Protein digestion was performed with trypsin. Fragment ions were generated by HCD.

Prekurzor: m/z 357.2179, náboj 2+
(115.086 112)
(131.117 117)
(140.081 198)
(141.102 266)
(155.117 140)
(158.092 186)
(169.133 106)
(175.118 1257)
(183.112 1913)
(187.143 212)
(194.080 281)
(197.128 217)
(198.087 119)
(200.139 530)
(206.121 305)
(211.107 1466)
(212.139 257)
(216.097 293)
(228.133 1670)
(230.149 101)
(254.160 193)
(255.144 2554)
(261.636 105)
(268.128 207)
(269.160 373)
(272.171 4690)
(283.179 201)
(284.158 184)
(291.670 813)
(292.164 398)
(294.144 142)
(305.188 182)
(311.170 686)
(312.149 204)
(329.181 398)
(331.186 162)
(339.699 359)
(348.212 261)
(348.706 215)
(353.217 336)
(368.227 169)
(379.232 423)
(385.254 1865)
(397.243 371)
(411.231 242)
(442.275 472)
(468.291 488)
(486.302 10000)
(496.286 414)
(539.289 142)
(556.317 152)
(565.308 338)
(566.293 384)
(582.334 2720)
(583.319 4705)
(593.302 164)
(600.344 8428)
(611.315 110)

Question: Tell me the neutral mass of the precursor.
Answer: In daltons, 712.421, from (m/z − 1.00728) × 2.

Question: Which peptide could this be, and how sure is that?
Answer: LNTLPR [fairly confident, 95%]

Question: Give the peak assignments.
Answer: 175.118: y(1), 272.171: y(2), 385.254: y(3), 486.302: y(4), 600.344: y(5), 228.133: b(2), 329.181: b(3), 158.092: y(1)-NH3, 254.160: y(2)-H2O, 255.144: y(2)-NH3, 368.227: y(3)-NH3, 468.291: y(4)-H2O, 582.334: y(5)-H2O, 583.319: y(5)-NH3, 291.670: y(5)-H2O++, 292.164: y(5)-NH3++, 211.107: b(2)-NH3, 311.170: b(3)-H2O, 200.139: a(2), 348.212: precursor-H2O++, 348.706: precursor-NH3++, 198.087: internal NT-H2O, 216.097: internal NT